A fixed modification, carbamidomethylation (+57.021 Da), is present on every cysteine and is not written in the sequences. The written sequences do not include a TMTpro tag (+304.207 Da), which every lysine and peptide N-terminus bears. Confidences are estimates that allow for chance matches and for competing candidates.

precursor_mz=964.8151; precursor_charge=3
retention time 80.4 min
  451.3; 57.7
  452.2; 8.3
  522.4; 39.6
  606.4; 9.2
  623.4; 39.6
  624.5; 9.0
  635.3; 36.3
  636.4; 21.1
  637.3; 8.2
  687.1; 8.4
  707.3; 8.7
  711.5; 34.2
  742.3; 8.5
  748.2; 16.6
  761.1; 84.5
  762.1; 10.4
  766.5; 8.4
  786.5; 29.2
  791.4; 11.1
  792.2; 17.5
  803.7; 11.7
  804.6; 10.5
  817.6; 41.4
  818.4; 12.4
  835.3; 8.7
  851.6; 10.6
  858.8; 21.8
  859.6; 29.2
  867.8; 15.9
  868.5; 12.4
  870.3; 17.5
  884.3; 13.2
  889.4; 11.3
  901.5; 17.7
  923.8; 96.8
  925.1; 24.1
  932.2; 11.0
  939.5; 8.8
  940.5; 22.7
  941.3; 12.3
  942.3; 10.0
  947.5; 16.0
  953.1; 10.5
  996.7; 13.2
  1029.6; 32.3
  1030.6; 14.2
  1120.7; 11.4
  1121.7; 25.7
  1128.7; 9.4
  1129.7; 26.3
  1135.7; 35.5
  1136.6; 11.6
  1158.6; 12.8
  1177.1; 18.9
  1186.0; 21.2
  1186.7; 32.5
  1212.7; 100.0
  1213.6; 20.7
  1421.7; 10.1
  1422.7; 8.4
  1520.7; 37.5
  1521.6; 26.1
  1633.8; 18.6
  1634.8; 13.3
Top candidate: SDVTSYDYDAVLTEAGDYTAK, firm
Modifications: only the fixed ones | Theoretical neutral mass: 2891.4210 Da | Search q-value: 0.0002 | Taxon: Homo sapiens | Observed mass: 2891.423 Da | Order not shown by the fragments: S1-T4, S5-A10, A15-G16
Peak identities: 1212.7 b20-H2O^2, 923.8 b14-H2O^2, 761.1 b11^2, 451.3 y1, 817.6 b12^2, 623.4 y3, 522.4 y2, 1520.7 b11, 1135.7 b18^2, 711.5 b10^2, 1029.6 y7, 786.5 y4, 1521.6 b11 M+1, 940.5 y6-H2O, 1186.0 b19^2, 1177.1 b19-H2O^2, 1633.8 b12, 901.5 y5, 867.8 b13^2, 1030.6 y7 M+1, 1634.8 b12 M+1, 996.7 b16^2, 1158.6 y8, 941.3 y6-H2O M+1, 1421.7 b10, 606.4 b3 or y3-NH3, 624.5 y3 M+1, 939.5 b6-H2O, 707.3 b4, 766.5 a5, 1422.7 b10 M+1, 687.1 y10^2, 452.2 y1 M+1

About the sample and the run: Sampled organism(s): Homo sapiens. Recorded for this sample: material: retina (macular punch inferior to fovea); mixed in multiplex: post-mortem interval 12 h and 18 h, 7 donors; fraction: high pH fraction 21% acetonitrile. Digestion: trypsin. Data were collected with CID fragmentation on Orbitrap Eclipse. Fragment tolerance: 0.5 m/z.